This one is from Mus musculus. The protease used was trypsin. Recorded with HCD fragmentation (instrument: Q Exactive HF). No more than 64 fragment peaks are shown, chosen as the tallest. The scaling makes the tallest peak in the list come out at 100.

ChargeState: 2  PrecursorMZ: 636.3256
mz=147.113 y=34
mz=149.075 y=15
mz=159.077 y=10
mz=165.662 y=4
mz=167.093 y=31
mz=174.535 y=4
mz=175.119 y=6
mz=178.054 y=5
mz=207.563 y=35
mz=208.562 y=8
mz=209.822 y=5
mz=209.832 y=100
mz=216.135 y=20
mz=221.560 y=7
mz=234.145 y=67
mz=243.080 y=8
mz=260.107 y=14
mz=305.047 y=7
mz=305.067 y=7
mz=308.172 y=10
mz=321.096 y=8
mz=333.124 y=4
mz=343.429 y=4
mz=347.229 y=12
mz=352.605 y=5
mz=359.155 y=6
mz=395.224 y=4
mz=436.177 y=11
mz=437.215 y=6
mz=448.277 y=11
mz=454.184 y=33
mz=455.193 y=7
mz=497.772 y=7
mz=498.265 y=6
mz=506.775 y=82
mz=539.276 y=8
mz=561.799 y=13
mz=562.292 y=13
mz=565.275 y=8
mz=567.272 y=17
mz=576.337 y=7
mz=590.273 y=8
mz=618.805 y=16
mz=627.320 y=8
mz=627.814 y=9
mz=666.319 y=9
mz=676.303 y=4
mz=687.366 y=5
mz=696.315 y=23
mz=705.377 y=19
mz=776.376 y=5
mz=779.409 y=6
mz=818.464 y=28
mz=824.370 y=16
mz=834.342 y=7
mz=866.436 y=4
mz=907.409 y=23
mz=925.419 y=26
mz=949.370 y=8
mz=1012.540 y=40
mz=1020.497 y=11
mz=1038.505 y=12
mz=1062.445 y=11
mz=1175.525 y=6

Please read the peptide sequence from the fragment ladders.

Charge 2+ and m/z 636.3256 put the neutral mass of the precursor at 1270.637 Da.

y ladder (C-terminus first), start = water + proton (19.018):
y1 147.113: +128.095 = K
y2 234.145: +87.032 = S
y3 347.229: +113.084 = L/I
y4 448.277: +101.048 = T
y5 576.337: +128.060 = Q
y6 705.377: +129.040 = E
y7 818.464: +113.087 = L/I
y8 1012.540: +194.076 = H(+57.02)
End of the y ladder to MH+: 259.10 = possibly C(+57.02) + V, or M + Q

b ions read from the N-terminal end; the starting point is a proton (1.007):
b2 260.107: +259.100 = possibly C(+57.02) + V, or M + Q
b3 454.184: +194.077 = H(+57.02)
b4 567.272: +113.088 = L/I
b5 696.315: +129.043 = E
b6 824.370: +128.055 = Q
b7 925.419: +101.049 = T
b8 1038.505: +113.086 = L/I
Delta mass, final b ion to full peptide (MH+ minus water): 215.13 = possibly K + S

From these steps alone: [259.100 Da]H[Carbamidomethyl]LEQTLSK. Read L as L or I.

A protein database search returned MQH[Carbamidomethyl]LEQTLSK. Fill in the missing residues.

259.100: MQ, 259.099 by calculation
Whole peptide: calculated 1270.634 Da, measured 1270.637.

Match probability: 90%
Ions assigned: 147.113 is y1, 216.135 is y2-18, 234.145 is y2, 243.080 is b2-17, 260.107 is b2, 308.172 is int. H[Carbamidomethyl]L, 347.229 is y3, 359.155 is int. EQT, 436.177 is b3-18, 437.215 is int. H[Carbamidomethyl]LE, 448.277 is y4, 454.184 is b3, 497.772 is y8-18^2+, 498.265 is y8-17^2+, 506.775 is y8^2+, 539.276 is a4, 561.799 is y9-18^2+, 562.292 is y9-17^2+, 565.275 is int. QH[Carbamidomethyl]LE, 567.272 is b4, 576.337 is y5, 627.320 is prec-18^2+, 627.814 is prec-17^2+, 687.366 is y6-18, 696.315 is b5, 705.377 is y6, 818.464 is y7, 824.370 is b6, 907.409 is b7-18, 925.419 is b7, 1012.540 is y8, 1020.497 is b8-18, 1038.505 is b8